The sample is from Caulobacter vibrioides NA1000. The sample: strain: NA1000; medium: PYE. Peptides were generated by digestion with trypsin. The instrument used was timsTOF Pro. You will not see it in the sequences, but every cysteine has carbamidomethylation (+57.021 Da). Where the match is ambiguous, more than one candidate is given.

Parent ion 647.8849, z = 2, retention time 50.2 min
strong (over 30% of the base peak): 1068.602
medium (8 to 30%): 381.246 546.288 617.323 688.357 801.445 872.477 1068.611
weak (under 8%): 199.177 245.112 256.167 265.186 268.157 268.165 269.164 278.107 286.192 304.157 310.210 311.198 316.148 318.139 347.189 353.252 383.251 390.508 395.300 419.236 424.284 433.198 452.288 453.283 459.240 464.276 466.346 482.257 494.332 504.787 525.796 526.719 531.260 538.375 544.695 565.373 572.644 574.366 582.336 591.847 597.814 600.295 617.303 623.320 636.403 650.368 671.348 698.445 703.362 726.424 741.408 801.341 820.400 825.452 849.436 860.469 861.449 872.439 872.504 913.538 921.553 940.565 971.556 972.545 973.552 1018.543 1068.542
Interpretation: LLPVALAAIERE
Certainty: secure
Alternative assignments: -
Formula: C59H103N15O17 | Calculated mass: 1293.7656 Da | Intensity explained: 70% | Source protein: Methionyl-tRNA formyltransferase (fmt, B8GYF1) | Protein positions: 175-186 | Measured neutral mass: 1293.755 Da | Peptide ends: one end was not made by the enzyme | Residues the ladder does not order: none
Ions assigned:
a2	199.177
internal ALA	256.167
internal PVA	268.165
y2	304.157
internal LPV	310.210
internal LPVA	381.246
y3	433.198
internal PVALA	452.288
b5	494.332
y10-H2O^2+	525.796
y4	546.288
b11^2+	574.366
y11-H2O^2+	582.336
y5-NH3	600.295
y5	617.323
y6-NH3	671.348
y6	688.357
y7	801.445
y8	872.477
y9	971.556
y10	1068.602